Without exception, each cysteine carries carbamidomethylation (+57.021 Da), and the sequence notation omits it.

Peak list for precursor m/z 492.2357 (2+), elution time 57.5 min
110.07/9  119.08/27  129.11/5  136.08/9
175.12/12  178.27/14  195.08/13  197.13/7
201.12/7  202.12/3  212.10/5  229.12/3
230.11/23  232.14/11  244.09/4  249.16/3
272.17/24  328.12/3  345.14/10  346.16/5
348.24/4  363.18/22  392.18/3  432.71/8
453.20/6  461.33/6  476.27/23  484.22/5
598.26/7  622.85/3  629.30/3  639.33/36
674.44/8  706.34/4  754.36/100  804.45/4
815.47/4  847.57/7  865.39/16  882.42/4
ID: TQDYIMGR (99%)
Modified residues: none
Theoretical neutral mass: 982.4542 Da
Backbone bonds with an ion: 7 of 7
Source protein: Phosphate import ATP-binding protein PstB (pstB, Q2KCV5)
Taxon: Rhizobium etli
Residues whose order the peaks leave open: none
What each peak is: 136.08 immonium Y | 175.12 y_1 | 202.12 a_2 | 212.10 b_2-H2O | 230.11 b_2 | 232.14 y_2 | 244.09 QD internal | 328.12 b_3-NH3 | 345.14 b_3 | 346.16 y_3-NH3 | 363.18 y_3 | 392.18 DYI internal | 432.71 y_7-H2O++ | 476.27 y_4 | 639.33 y_5 | 754.36 y_6 | 865.39 y_7-NH3 | 882.42 y_7

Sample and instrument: Species of origin: Rhizobium etli CFN 42. Conditions of this sample: strain: CFN42; material: bacteroids from root nodules; setting: symbiosis with Phaseolus vulgaris; time: 18 days post-inoculation. Peptides were generated by digestion with trypsin. Data were collected with HCD fragmentation on LTQ.